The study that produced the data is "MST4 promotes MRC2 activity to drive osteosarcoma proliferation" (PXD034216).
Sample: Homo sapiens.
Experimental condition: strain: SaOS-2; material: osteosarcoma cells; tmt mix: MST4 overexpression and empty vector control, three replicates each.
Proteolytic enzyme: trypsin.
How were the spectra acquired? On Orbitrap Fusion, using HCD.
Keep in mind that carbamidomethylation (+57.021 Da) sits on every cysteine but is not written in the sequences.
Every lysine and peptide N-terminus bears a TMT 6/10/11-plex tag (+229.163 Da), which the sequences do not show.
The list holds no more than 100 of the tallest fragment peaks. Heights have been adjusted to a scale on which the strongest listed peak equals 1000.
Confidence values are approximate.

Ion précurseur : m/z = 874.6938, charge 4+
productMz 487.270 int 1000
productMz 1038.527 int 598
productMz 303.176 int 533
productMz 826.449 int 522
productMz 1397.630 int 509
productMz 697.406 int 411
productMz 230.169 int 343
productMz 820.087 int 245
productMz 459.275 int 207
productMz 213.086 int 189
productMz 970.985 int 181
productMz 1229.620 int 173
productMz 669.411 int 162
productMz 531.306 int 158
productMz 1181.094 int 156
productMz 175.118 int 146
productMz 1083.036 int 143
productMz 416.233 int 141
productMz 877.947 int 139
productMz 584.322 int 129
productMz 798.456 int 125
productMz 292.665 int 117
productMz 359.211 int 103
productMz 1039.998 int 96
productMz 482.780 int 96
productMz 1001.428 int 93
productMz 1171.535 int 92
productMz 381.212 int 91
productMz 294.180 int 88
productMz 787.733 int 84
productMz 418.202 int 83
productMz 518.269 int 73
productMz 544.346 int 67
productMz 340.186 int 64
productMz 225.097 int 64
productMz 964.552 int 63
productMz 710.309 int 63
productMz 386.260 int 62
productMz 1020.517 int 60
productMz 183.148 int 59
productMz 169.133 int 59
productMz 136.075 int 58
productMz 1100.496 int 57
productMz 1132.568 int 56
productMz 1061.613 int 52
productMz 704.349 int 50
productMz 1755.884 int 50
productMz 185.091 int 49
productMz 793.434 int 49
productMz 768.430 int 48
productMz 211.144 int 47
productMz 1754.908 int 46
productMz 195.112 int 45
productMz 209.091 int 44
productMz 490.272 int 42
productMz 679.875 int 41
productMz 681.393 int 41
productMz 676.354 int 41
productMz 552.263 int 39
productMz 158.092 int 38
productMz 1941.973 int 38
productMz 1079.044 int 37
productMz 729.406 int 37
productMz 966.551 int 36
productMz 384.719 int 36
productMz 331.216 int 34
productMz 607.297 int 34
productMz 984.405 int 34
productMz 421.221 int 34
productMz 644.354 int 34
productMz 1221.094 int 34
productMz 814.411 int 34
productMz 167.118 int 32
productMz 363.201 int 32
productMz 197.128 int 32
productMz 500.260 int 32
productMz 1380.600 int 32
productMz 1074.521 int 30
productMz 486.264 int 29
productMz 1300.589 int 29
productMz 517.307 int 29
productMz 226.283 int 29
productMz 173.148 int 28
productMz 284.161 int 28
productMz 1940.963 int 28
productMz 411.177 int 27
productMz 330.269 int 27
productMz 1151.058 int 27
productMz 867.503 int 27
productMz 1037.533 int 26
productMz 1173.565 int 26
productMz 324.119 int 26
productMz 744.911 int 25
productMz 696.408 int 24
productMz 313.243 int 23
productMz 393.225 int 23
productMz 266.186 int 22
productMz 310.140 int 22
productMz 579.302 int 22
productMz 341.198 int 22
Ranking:
- EGAPIEPDPPVSHWKPEAVQYYEDGAR (0.99)
Modified residues: only the fixed ones | Mass error: -1.5 ppm | Intensity explained: 83% | Cleavages seen: 20 of 26
Peak annotations: 175.118 [y1] | 303.176 [y3] | 418.202 [y4] | 710.309 [y6] | 1001.428 [y8] | 1100.496 [y9] | 1171.535 [y10] | 1397.630 [y12] | 877.947 [y13²⁺] | 1940.963 [y14] | 970.985 [y14²⁺] | 1083.036 [y16²⁺] | 1132.568 [y17²⁺] | 1181.094 [y18²⁺] | 787.733 [y18³⁺] | 1229.620 [y19²⁺] | 820.087 [y19³⁺] | 359.211 [b1] | 416.233 [b2] | 487.270 [b3] | 584.322 [b4] | 697.406 [b5] | 826.449 [b6] | 1038.527 [b8] | 158.092 [y1-NH3] | 984.405 [y8-NH3] | 1380.600 [y12-NH3] | 1074.521 [y16-NH3²⁺] | 1221.094 [y19-NH3²⁺] | 1020.517 [b8-H2O] | 331.216 [a1] | 459.275 [a3] | 669.411 [a5] | 798.456 [a6] | 167.118 [int PP-CO] | 169.133 [int PV-CO] | 183.148 [int PI-CO] | 185.091 [int PD-CO] | 195.112 [int PP] | 197.128 [int PV] | 211.144 [int PI] | 213.086 [int PD] | 225.097 [int SH] | 284.161 [int PVS] | 294.180 [int PPV] | 310.140 [int PDP] | 340.186 [int PIE] | 381.212 [int PPVS] | 411.177 [int SHW] | 421.221 [int PVSH] | 518.269 [int PPVSH] | 544.346 [int WK] | 552.263 [int PIEPD] | 607.297 [int PVSHW] | 704.349 [int PPVSHW] | 768.430 [int SHWK] | 964.552 [int PVSHWK] | 136.075 [Imm-Y] | 230.169 [tag ion] | 1941.973 [y14 13C]